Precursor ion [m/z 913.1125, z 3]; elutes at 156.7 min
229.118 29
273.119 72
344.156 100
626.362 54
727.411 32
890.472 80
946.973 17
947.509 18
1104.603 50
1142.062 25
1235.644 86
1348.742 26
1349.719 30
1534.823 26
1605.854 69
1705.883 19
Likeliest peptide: SANALNNC(+57.02)GMVAWIMTLYTPEKPR
Conf.: 90%
Share of listed intensity explained: 74% | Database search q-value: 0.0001 | Precursor neutral mass: 2736.316 Da | Residues whose order the peaks leave open: S1-N3, L5-V11, A12-I14, T16-L17, P20-R24
Matched peaks: b3 at 273.119; b4 at 344.156; y5 at 626.362; y6 at 727.411; y7 at 890.472; y9 at 1104.603; y10 at 1235.644; y13 at 1605.854

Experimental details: Sample from Caenorhabditis elegans. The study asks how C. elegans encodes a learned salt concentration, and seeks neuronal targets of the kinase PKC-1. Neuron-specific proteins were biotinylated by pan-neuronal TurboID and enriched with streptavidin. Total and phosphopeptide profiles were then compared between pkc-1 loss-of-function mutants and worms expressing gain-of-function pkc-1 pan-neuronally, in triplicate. Sample conditions: material: whole animals, neuronal proteins labelled by TurboID; genotype: pkc-1(nj3) loss of function; pan-neuronal TurboID; time: young adult; extract: streptavidin-enriched proteins, total peptides. Peptides were produced with trypsin as the protease. The instrument in this experiment was Q Exactive HF; ions were fragmented by HCD.